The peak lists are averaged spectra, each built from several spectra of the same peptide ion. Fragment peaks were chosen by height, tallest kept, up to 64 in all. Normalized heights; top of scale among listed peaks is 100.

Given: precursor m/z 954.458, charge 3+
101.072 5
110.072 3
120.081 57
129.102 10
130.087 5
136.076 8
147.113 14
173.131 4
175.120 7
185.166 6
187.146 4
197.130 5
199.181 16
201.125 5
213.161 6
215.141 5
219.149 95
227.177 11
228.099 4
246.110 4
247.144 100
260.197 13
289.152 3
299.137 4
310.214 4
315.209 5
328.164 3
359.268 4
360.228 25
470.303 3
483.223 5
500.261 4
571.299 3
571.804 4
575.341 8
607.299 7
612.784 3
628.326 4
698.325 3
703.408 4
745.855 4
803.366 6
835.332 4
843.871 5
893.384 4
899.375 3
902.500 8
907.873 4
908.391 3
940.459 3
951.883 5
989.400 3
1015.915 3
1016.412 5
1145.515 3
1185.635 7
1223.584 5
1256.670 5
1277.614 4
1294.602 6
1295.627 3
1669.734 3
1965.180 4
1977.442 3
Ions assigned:
147.113: y1+ +K
260.197: y2+ +L
359.268: y3+ +V
575.341: y5+ +SE
703.408: y6+ +Q
902.500: y8+ +AQ
1185.635: y11+ +PAD
1256.670: y12+ +A
247.144: b2+ +FV
360.228: b3+ +L
129.102: y1-H2O+
130.087: y1-NH3+
470.303: y4-H2O+
500.261: y9-H2O++
219.149: a2+
173.131: int. TV-CO
185.166: int. VL-CO
187.146: int. LT-CO
197.130: int. LT-H2O
199.181: int. LL-CO
201.125: int. TV
213.161: int. VL
215.141: int. LT
227.177: int. LL
228.099: int. TSG-H2O
246.110: int. TSG
328.164: int. AQQ
483.223: int. PADAQ
101.072: imm(Q)
120.081: imm(F)
136.076: imm(Y)
Possible sequences: {"FVLLTSGATVADYNDAPADAQQSEVLK with a potassium ion in place of a proton (+37.956 Da); the site is not settled": 0.90}
Protein: Isoleucine--tRNA ligase (ileS, P00956) | Position in protein: 861-887 | Taxon: Escherichia coli

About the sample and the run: The sample was sourced from Escherichia coli. Which fragmentation method? HCD.